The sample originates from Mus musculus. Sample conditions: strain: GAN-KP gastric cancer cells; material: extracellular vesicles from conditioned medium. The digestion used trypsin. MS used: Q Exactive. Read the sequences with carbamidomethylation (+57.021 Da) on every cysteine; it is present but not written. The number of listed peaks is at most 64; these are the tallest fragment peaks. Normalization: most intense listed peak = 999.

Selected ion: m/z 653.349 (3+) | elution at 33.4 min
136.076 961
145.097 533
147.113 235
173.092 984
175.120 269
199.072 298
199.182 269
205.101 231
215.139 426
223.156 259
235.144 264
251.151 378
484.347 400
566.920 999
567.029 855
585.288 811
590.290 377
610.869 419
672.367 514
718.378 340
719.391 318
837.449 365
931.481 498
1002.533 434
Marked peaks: 175.12 [y1]; 590.29 [y5]; 718.38 [y6]; 1002.53 [y9]; 672.37 [y12^2+]; 173.09 [b2]; 145.10 [a2]
Top candidate: TALNNTLDLANVKEQASR, 90%
Share of listed intensity explained: 30%